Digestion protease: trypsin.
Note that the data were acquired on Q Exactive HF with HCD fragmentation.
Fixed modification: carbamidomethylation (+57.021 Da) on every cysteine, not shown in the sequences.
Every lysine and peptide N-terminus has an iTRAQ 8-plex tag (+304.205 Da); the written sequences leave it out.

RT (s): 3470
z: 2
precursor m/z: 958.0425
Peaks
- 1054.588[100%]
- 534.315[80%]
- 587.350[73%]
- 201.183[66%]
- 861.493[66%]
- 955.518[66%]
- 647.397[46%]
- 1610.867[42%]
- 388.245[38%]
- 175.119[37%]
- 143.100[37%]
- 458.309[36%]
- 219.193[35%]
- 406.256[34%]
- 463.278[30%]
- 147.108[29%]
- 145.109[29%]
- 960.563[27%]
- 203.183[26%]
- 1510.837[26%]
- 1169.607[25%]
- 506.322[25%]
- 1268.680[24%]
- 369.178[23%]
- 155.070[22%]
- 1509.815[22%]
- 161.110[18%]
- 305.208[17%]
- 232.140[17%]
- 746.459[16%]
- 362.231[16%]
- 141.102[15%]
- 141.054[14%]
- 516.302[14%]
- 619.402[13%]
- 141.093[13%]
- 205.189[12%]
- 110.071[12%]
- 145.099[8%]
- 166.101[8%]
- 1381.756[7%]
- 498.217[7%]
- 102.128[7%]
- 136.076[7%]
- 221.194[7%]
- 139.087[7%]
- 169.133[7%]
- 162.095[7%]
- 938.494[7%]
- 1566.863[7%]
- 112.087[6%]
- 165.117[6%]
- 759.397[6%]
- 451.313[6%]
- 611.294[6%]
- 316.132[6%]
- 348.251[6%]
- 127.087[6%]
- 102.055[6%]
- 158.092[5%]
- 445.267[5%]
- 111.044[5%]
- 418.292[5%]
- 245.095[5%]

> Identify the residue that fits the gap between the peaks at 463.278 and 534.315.
Delta = 71.037; match: alanine (A) (residue mass 71.037).

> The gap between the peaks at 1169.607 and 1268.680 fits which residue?
It works out to 99.073, which fits valine (V) (residue mass 99.068).

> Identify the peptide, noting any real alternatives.
TGAIVDVPVGDELLGR - 0.99

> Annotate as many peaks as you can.
m/z 175.119: y(1)
m/z 232.140: y(2)
m/z 458.309: y(4)
m/z 587.350: y(5)
m/z 759.397: y(7)
m/z 955.518: y(9)
m/z 1054.588: y(10)
m/z 1169.607: y(11)
m/z 1268.680: y(12)
m/z 1381.756: y(13)
m/z 1509.815: y(15)
m/z 406.256: b(1)
m/z 463.278: b(2)
m/z 534.315: b(3)
m/z 647.397: b(4)
m/z 746.459: b(5)
m/z 861.493: b(6)
m/z 960.563: b(7)
m/z 158.092: y(1)-NH3
m/z 938.494: y(9)-NH3
m/z 445.267: b(2)-H2O
m/z 516.302: b(3)-H2O
m/z 506.322: a(3)
m/z 619.402: a(4)
m/z 369.178: internal PVGD
m/z 498.217: internal PVGDE
m/z 102.055: Imm-E
m/z 112.087: Imm-R-NH3
m/z 305.208: tag ion

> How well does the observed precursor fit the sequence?
Calculation gives m/z 958.0437, hence an error of -1.3 ppm.

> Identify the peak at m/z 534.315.
The ion b(3) accounts for m/z 534.315: the first 3 residues (TGA), charge 1+.